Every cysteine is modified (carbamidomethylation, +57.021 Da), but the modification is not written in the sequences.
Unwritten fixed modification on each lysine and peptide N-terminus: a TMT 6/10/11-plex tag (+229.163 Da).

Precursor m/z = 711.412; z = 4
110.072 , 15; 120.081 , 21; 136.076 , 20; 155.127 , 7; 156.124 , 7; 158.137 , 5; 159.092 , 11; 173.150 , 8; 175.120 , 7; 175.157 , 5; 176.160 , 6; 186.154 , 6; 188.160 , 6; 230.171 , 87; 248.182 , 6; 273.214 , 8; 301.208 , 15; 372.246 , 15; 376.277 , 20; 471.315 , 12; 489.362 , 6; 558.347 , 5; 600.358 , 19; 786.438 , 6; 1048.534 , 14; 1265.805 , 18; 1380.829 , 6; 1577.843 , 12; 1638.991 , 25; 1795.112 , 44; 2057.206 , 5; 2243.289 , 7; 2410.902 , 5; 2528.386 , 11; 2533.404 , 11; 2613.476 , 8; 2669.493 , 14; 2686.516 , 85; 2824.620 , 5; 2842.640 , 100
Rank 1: AAVEWFDGKDFQGSKLK
Assignment confidence: high, 99%
Chemical formula: C121[13C]16H212N26[15N]4O34
Theoretical neutral mass: 2841.6200 Da
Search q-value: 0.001
Protein match: RNA-binding protein EWS (EWSR1, Q01844)
Residues: 425-441
Organism: Homo sapiens
Measured neutral mass: 2841.619 Da
Residues the ladder does not order: F6-D7, G8-K9, F11-K15
Labelled peaks:
376.277	y1
489.362	y2
1265.805	y7
1380.829	y8
1795.112	y10
2057.206	y12
2243.289	y13
301.208	b1
372.246	b2
471.315	b3
600.358	b4
786.438	b5
1048.534	b7
1577.843	b10
273.214	a1
2842.640	precursor
120.081	Imm-F
159.092	Imm-W
230.171	cleaved tag

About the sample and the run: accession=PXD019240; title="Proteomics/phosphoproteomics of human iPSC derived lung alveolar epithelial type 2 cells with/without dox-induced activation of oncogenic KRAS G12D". The biological material was derived from Homo sapiens. Experimental condition: strain: iPSC line with NKX2-1 GFP and SFTPC tdTomato reporters; material: iPSC-derived alveolar epithelial type 2 cells; genotype: doxycycline-inducible KRAS G12D in AAVS1; extract: whole proteome; tmt mix: doxycycline vs vehicle. For digestion, trypsin was used. Instrument used: Q Exactive HF-X. The peak lists were processed by MaxQuant, which moves fragments of known charge to their 1+ m/z.